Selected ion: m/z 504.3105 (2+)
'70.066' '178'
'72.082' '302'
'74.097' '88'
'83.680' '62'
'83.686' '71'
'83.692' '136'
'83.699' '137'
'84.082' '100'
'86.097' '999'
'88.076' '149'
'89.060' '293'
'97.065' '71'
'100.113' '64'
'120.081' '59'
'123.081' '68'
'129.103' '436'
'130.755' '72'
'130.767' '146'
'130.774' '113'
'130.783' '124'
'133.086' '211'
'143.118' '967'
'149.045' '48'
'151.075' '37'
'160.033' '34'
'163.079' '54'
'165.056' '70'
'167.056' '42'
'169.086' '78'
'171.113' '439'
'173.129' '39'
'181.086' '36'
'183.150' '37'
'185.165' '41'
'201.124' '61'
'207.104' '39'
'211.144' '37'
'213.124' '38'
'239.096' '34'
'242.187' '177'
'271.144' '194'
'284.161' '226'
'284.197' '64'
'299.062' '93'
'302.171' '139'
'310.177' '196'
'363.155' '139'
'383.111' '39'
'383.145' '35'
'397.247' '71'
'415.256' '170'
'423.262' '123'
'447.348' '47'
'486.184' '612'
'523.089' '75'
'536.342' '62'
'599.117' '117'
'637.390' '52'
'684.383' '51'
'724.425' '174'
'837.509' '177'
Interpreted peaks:
imm. L/I: 86.097
a2: 143.118
b2: 171.113
imm. V: 72.082
int IST-H2O: 284.161
y2: 310.177
y7: 837.509
y6: 724.425
int ISTI: 415.256
int IST: 302.171
y3: 423.262
imm. K-NH3: 84.082
b3: 284.197
y4: 536.342
y5: 637.390
ID: AVISTILKY
Confidence: 0.99
PTMs: none
Calculated monoisotopic mass: 1006.6063 Da
Precursor error: +0.2 ppm
Share of listed intensity explained: 46%
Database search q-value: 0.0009
Source protein: Phospholipid-transporting ATPase IF (ATP11B, Q9Y2G3)
Organism: Homo sapiens
Order not shown by the fragments: A1-V2, K8-Y9

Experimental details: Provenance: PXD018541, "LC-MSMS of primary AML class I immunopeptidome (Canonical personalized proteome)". Source organism: Homo sapiens. Conditions of this sample: material: leukemic blasts; clinical group: acute myeloid leukemia; extract: MHC class I peptides. No protease step here; the peptides were measured undigested. Note that the instrument was Q Exactive HF.